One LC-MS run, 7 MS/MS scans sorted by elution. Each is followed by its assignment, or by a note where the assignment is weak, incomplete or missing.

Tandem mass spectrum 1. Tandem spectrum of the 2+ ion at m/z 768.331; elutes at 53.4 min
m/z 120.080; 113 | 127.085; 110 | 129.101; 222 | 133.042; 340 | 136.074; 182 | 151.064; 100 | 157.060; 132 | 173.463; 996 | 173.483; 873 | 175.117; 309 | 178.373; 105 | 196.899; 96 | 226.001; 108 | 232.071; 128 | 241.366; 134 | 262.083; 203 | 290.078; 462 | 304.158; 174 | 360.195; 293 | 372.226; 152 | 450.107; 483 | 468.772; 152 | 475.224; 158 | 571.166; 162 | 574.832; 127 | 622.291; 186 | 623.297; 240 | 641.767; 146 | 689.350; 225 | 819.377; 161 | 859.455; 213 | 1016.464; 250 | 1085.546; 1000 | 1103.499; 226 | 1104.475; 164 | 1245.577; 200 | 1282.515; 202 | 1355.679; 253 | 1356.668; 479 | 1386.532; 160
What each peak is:
175.117 → y1 +R
360.195 → y4 +GAG
475.224 → y5 +D
689.350 → y7 +TL
859.455 → y9 +GL
1085.546 → y11 +PE
1245.577 → y12 +C[+57.0215]
623.297 → y12^2+
290.078 → b2 +C[+57.0215]E
450.107 → b3 +C[+57.0215]
133.042 → a1
262.083 → a2
Proposed peptide: C[+57.0215]EC[+57.0215]PEGLTLDGAGR selected as M+1 (0.90)
Monoisotopic mass: 1533.6552 Da | Share of listed intensity explained: 40% | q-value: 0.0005 | Order not shown by the fragments: C1-E2, P4-E5, G6-L7, T8-L9, G11-G13

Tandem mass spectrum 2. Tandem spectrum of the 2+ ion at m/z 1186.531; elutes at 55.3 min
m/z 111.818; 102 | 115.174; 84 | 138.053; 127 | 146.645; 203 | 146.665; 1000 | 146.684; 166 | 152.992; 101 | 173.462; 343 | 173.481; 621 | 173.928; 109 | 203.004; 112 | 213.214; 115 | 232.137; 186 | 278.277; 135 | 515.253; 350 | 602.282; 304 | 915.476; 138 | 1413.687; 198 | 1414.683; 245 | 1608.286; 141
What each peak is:
232.137 → y2 +GR
515.253 → y5 +PAD
602.282 → y6 +S
915.476 → y9 +VTL
1413.687 → y14
1414.683 → y14 13C
Proposed peptide: VC[+57.0215]DPDQDQPSNAEVTLSPADGR selected as M+1 (0.60)

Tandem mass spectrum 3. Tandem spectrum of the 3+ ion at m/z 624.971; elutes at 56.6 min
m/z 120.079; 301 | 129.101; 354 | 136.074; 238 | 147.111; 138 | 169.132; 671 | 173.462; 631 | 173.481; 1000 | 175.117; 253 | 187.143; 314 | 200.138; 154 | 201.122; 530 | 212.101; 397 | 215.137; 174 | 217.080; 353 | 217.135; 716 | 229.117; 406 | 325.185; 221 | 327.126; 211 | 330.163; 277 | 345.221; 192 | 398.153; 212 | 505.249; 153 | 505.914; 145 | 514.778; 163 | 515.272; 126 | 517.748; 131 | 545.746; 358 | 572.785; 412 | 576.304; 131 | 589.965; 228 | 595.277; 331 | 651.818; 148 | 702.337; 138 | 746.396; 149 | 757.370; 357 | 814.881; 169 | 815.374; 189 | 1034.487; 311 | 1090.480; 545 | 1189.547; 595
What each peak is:
175.117 → y1 +R
345.221 → y3 +VA
1090.480 → y9
545.746 → y9^2+
1189.547 → y10 +V
595.277 → y10^2+
651.818 → y11^2+ +I
757.370 → y13^2+ +PN
505.249 → y13^3+
814.881 → y14^2+ +D
217.135 → a2
325.185 → int PNI
327.126 → int DPN
136.074 → imm. Y
Proposed peptide: IMDPNIVGSEH[+57.0215]YDVAR (0.30); alternatively IMDPNIVGSE[+57.0215]HYDVAR (0.05)

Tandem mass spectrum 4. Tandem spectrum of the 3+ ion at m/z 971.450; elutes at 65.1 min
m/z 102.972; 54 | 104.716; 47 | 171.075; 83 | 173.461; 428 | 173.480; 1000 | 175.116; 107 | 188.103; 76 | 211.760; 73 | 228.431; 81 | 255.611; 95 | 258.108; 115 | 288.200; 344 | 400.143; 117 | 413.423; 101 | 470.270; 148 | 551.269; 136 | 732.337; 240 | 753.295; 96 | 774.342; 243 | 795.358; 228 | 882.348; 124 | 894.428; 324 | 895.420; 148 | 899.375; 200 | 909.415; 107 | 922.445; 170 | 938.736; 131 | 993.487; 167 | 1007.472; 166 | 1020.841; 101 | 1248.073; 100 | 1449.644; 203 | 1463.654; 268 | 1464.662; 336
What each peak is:
175.116 → y1 +R
288.200 → y2 +L
795.358 → y6
894.428 → y7 +V
993.487 → y8 +V
1463.654 → y13
732.337 → y13^2+
922.445 → y17^2+
1007.472 → y19^2+ +P[+15.9949]G
258.108 → b3 +GSP[+15.9949]
899.375 → b11
1449.644 → b17
753.295 → b9-H2O
882.348 → b11-NH3
171.075 → int P[+15.9949]G
400.143 → int P[+15.9949]GND
1464.662 → y13 13C
Proposed peptide: GSP[+15.9949]GSP[+15.9949]GQAGAP[+15.9949]GPP[+15.9949]GIP[+15.9949]GNDAVVNYDDLR (0.35)

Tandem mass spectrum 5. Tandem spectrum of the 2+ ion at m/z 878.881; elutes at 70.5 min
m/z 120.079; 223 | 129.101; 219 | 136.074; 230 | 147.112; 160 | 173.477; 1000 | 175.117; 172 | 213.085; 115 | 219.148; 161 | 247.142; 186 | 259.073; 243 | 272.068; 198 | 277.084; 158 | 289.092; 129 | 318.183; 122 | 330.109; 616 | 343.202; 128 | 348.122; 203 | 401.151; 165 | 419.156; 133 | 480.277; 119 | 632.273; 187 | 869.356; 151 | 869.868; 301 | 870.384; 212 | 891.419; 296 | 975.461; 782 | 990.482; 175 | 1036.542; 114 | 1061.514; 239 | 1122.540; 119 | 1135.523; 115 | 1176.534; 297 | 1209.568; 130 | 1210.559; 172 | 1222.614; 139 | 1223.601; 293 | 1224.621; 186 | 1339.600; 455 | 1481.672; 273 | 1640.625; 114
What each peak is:
175.117 → y1 +R
343.202 → y3 +AP
632.273 → y5 +C[+57.0215]E
975.461 → y8 +PFV
1122.540 → y9 +F
1209.568 → y10 +S
289.092 → b2 +QC[+57.0215]
272.068 → b2-NH3
869.356 → precursor-H2O^2+
869.868 → precursor-NH3^2+
120.079 → imm. F
Proposed peptide: QC[+57.0215]EESFPFVC[+57.0215]EAPR selected as M+1 (0.90)
Monoisotopic mass: 1754.7392 Da | Share of listed intensity explained: 27% | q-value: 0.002 | Order not shown by the fragments: Q1-C2, P7-V9, C10-E11, A12-P13

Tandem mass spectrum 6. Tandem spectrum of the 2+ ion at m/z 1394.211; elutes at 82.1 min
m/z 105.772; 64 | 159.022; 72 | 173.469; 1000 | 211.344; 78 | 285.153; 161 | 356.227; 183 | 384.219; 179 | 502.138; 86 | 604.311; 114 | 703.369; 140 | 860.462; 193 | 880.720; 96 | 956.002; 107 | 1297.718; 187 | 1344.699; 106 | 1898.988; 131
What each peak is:
860.462 → y8
1297.718 → y12
285.153 → b3 +AVN
384.219 → b4 +V
703.369 → b7 +YGV
356.227 → a4
Proposed peptide: AVNVYGVGEPSAESEPIQVGVEEVTVK selected as M+1 (0.60)

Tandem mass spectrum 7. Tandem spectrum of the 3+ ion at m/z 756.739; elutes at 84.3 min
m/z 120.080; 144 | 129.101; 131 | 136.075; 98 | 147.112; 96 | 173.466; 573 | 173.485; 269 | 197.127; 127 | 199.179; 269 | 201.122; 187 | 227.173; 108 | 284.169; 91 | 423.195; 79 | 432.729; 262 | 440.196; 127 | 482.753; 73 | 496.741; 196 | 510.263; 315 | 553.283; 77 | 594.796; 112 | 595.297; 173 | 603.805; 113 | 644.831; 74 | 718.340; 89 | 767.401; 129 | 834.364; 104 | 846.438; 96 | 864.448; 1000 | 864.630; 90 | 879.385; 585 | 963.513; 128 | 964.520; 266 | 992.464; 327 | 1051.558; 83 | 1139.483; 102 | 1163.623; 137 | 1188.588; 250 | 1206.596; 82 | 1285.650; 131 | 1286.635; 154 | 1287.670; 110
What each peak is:
147.112 → y1 +K
284.169 → y2 +H
510.263 → y4 +PE
767.401 → y7 +SGL
864.448 → y8 +P
432.729 → y8^2+
963.513 → y9 +V
1163.623 → y11 +TV
423.195 → b3 +[+43.0058]-ELH
879.385 → b7
440.196 → b7^2+
992.464 → b8 +I
496.741 → b8^2+
553.283 → b9^2+ +L
1206.596 → b10 +T
603.805 → b10^2+
129.101 → y1-H2O
846.438 → y8-H2O
1188.588 → b10-H2O
594.796 → b10-H2O^2+
595.297 → b10-NH3^2+
1287.670 → b11-H2O
644.831 → b11-NH3^2+
197.127 → int VP
199.179 → int IL-CO
201.122 → int TV
227.173 → int IL
Proposed peptide: [+43.0058]-ELHLDNNILTVVPSGLPEHK (0.75)

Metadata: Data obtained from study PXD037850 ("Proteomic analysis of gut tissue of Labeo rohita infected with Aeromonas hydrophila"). Species: Labeo rohita. Conditions of this sample: material: intestine tissue; treatment: vehicle (PBS injection); time: 48 hours post infection. The peptides come from proteins digested with trypsin. Acquisition details: instrument Orbitrap Fusion, fragmentation HCD.